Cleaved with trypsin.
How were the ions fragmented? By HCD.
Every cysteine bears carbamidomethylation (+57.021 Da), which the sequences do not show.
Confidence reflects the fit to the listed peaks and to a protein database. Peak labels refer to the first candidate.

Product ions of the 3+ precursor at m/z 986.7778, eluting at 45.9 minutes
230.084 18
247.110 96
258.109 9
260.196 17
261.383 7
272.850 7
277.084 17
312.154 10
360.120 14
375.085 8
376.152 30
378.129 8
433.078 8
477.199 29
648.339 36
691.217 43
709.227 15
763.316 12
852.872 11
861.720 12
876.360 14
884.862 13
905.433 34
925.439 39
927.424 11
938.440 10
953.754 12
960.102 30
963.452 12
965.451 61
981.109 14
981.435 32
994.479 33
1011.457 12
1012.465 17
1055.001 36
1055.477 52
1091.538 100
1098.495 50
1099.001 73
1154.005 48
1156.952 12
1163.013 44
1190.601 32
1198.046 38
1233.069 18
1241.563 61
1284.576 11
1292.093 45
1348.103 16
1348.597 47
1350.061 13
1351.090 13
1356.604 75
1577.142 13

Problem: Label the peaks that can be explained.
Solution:
- 1091.54: y9+
- 247.11: b2+
- 1356.60: y24++
- 1099.00: y19++ iso1
- 1241.56: y22++
- 1098.50: y19++
- 1154.01: y20-NH3++
- 1348.60: y24-NH3++ iso1
- 1292.09: y23++
- 925.44: y15++
- 1198.05: y21++
- 648.34: y5+
- 905.43: y7+
- 1190.60: y10+
- 376.15: b3+
- 477.20: b4+
- 277.08: int(M[Oxidation]E)
- 260.20: y2+
- 1348.10: y24-NH3++
- 360.12: int(M[Oxidation]ET-H2O)
- 981.11: prec-NH3+++
- 876.36: b16-NH3++
- 884.86: b16++
- 1350.06: b24++
- 953.75: y25+++
- 1011.46: y17++
- 763.32: b7+
- 861.72: y23+++
- 312.15: b3-CH4SO+
- 258.11: int(QE)
- 378.13: int(M[Oxidation]ET)

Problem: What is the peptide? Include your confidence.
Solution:
1. VM[Oxidation]ETSAQSSGDHQEQHVSVQEMQELK | 99%